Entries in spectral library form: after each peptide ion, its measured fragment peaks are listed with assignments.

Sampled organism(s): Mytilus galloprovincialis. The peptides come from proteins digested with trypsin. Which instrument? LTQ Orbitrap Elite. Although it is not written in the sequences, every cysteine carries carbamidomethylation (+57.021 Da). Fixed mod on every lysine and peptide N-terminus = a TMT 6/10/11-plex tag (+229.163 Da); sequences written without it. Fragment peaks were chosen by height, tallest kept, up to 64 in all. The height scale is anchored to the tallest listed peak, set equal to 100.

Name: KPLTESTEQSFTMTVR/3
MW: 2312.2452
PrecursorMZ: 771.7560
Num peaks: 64
101.071 5 imm. Q
102.054 5 imm. E
120.081 13 imm. F
158.092 5 y1-NH3
171.076 5
173.128 6
173.150 9
175.119 36 y1
183.149 9 int PL-CO
186.153 7
211.144 6 int PL
230.170 100 cleaved tag
231.097 6 int TE
233.095 7 int TM
247.197 9
253.241 77
253.254 77
255.248 89
255.261 62
257.160 5 y2-NH3
257.255 60
259.262 51
259.274 53
274.187 5 y2
300.118 5
312.192 5 int PLT
336.155 5 int SFT
351.311 5
358.209 6 y3-NH3
375.234 8 y3
376.276 6
399.285 10 b3++
429.303 7
430.304 14
433.309 19
449.810 6 b4++
489.248 5 y4-NH3
500.335 8
506.274 9 y4
543.849 5
559.431 36 a1
587.428 45 b1
607.323 15 y5
608.370 9 b7++
663.886 5 b8-H2O++
736.922 8 b9++
754.392 15 y6
769.568 25 a3
841.425 29 y7
863.616 16
952.455 8 y8-NH3
969.485 24 y8
1027.646 32 b5
1098.522 17 y9
1114.686 19 b6
1197.718 9 b7-H2O
1199.565 10 y10
1286.604 13 y11
1344.776 20 b8
1371.604 5
1415.637 12 y12
1516.682 6 y13
1682.788 7
1726.832 65 y15
ID confidence: near certain

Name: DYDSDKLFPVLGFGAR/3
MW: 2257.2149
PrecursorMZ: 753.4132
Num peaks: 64
110.071 9
120.080 25 imm. F
169.133 11
173.150 7
175.119 39 y1
181.647 5
186.153 8
197.128 10
230.170 64 cleaved tag
253.241 90
253.254 80
255.248 100
255.261 67
257.255 59
259.262 46
259.274 55
266.343 5
273.212 5
303.177 7 y3
330.271 8
345.196 23 b1
345.258 6
363.475 5
382.048 5
446.516 7
478.543 5
507.267 8 y5
528.994 5
531.440 6
536.411 5
553.155 5
561.775 7
572.321 6
584.219 6
620.348 6 y6
623.285 10 b3
648.348 8 b7++
683.634 7
687.148 6
687.387 9
721.877 9 b8++
793.367 6
799.442 10 y8-NH3
816.474 39 y8
825.342 20 b5
842.375 9
864.456 8
909.727 8
919.576 9
1028.488 7
1052.055 7
1053.969 7
1077.611 7
1140.556 15
1160.547 9
1160.677 8
1176.488 8
1204.152 9
1268.738 7
1278.753 15
1323.388 7
1349.629 9
1441.433 10
1952.451 10
ID confidence: near certain

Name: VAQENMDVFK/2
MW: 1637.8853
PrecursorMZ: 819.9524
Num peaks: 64
110.071 4
120.081 4 imm. F
136.076 3
173.150 4
175.119 3
176.159 3
183.149 3
186.153 9
188.159 8
200.103 3
212.104 2
229.167 4
230.170 100 cleaved tag
237.124 3
251.248 70
253.242 62
253.254 69
255.249 73
255.261 57
257.255 59
259.262 43
259.274 51
301.244 17 a1
329.239 21 b1
355.126 2
372.281 4 a2
376.276 17 y1
386.262 3
388.240 6
400.276 12 b2
500.339 6 a3
501.326 3
523.345 9 y2
528.332 7 b3
539.340 9
572.362 2
607.386 3
622.411 6 y3
629.379 3 a4
635.384 2
649.864 2
657.376 7 b4
687.386 5
706.417 2
737.438 4 y4
771.419 5 b5
772.434 2
874.466 3
887.076 2
917.441 2
946.836 3
1013.642 4
1017.485 21 b7
1079.493 2
1100.567 3
1116.553 3 b8
1144.240 3
1293.956 3
1305.081 3
1339.031 3
1432.189 3
1444.693 3
1633.184 3
1633.490 4
ID confidence: near certain